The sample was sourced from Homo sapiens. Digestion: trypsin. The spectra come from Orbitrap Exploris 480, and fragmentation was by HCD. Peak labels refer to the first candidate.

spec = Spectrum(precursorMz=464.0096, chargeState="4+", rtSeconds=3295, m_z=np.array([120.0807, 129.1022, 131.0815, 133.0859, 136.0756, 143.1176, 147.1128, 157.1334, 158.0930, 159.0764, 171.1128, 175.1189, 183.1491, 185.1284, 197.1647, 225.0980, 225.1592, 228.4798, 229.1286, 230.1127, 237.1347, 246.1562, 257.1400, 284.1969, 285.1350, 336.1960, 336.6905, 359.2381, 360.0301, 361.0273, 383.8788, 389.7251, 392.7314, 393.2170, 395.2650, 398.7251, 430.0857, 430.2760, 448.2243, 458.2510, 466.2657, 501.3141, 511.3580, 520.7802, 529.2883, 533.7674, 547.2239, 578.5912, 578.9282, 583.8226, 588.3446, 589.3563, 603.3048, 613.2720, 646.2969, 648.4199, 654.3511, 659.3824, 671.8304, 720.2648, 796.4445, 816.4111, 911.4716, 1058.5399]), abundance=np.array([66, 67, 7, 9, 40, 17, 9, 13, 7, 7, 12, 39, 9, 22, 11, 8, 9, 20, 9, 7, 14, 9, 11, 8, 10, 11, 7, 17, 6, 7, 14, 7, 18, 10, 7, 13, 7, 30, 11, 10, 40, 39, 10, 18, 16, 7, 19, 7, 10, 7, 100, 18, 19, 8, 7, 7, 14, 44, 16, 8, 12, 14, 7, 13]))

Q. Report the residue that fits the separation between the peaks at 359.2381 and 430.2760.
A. Delta = 71.0379; match: alanine (A) (residue mass 71.0371).

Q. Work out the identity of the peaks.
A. 175.1189 y1 +R, 246.1562 y2 +A, 359.2381 y3 +L, 430.2760 y4 +A, 501.3141 y5 +A, 588.3446 y6 +S, 659.3824 y7 +A, 796.4445 y8 +H, 398.7251 y8++, 911.4716 y9 +D, 1058.5399 y10 +F, 603.3048 y11++ +F, 671.8304 y12++ +H, 448.2243 y12+++, 511.3580 b5, 648.4199 b6 +H, 529.2883 b9++ +FFD, 158.0930 y1-NH3, 229.1286 y2-NH3, 389.7251 y8-H2O++, 225.1592 b2-NH3, 395.2650 b4-NH3, 520.7802 b9-NH3++, 131.0815 int AS-CO, 143.1176 int AV-CO, 157.1334 int LA-CO, 159.0764 int AS, 171.1128 int AV, 185.1284 int LA, 230.1127 int ASA, 237.1347 int VH, 257.1400 int HF-CO, 284.1969 int LAV, 285.1350 int HF, 120.0807 imm. F

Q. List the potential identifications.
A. KLAVVHFFDHASAALAR
Chance of being right: 99%
Not ruled out: none

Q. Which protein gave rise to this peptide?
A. Germinal-center associated nuclear protein (MCM3AP, O60318), residues 472 to 488.

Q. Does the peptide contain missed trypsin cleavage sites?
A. The number of missed sites is 1: after K1.